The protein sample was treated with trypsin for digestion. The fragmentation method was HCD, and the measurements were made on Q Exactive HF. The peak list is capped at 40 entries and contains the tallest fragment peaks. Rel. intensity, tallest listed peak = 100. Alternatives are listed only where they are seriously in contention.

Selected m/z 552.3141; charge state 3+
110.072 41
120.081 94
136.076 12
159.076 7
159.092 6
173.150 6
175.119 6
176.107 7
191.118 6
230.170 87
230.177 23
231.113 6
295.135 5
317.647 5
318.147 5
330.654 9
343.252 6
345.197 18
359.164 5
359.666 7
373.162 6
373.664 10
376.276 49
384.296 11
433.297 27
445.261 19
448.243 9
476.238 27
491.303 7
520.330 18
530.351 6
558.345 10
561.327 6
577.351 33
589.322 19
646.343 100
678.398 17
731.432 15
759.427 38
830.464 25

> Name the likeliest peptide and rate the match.
(+229.16)-DMIGIAFTGSGK(+229.16), 0.99

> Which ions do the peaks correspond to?
376.276 [y1] | 433.297 [y2] | 520.330 [y3] | 577.351 [y4] | 678.398 [y5] | 345.197 [b1] | 476.238 [b2] | 589.322 [b3] | 646.343 [b4] | 759.427 [b5] | 830.464 [b6] | 448.243 [a2] | 561.327 [a3] | 731.432 [a5] | 159.076 [TG internal] | 120.081 [F immonium] | 230.170 [intact tag]

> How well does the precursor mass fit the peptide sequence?
We calculate m/z 552.3128, so the error is +2.4 ppm.

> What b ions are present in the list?
b1, b2, b3, b4, b5 and b6.